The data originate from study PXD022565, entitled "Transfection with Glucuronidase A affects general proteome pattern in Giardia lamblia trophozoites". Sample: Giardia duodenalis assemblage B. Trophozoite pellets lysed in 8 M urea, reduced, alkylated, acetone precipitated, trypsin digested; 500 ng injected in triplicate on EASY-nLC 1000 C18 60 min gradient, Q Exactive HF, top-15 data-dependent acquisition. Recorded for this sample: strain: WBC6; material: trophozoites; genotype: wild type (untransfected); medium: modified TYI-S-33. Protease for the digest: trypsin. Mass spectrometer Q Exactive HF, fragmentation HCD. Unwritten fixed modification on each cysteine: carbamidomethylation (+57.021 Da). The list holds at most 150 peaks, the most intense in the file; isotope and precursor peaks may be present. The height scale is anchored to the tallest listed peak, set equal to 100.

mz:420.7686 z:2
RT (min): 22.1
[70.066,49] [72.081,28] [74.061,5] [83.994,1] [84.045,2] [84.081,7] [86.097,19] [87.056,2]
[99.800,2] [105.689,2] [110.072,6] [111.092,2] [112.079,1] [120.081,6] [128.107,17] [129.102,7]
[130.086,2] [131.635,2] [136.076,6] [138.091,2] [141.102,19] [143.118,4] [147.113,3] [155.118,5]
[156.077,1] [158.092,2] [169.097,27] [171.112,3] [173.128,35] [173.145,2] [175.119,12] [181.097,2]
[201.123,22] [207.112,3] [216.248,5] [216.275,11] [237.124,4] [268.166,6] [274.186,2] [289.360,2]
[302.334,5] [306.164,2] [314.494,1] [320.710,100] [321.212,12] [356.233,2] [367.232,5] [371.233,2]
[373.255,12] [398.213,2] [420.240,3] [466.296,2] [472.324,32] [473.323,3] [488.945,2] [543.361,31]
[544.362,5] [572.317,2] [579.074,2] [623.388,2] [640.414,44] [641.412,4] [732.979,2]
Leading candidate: VTPAVVVR (99%)
Molecular formula: C38H69N11O10; Theoretical neutral mass: 839.5229 Da; Precursor error: -0.3 ppm; Intensity explained: 77%; Precursor neutral mass: 839.523 Da; Residues the ladder does not order: none
Assignments: 175.12 y1, 274.19 y2, 373.26 y3, 472.32 y4, 543.36 y5, 640.41 y6, 320.71 y6^2+, 371.23 y7^2+, 201.12 b2, 158.09 y1-NH3, 356.23 y3-NH3, 623.39 y6-NH3, 173.13 a2, 141.10 int(PA-CO), 143.12 int(AV-CO), 169.10 int(PA), 171.11 int(AV), 268.17 int(PAV), 367.23 int(PAVV), 70.07 imm(P), 72.08 imm(V), 74.06 imm(T), 321.21 y6^2+ isotope, 473.32 y4 isotope, 544.36 y5 isotope, 641.41 y6 isotope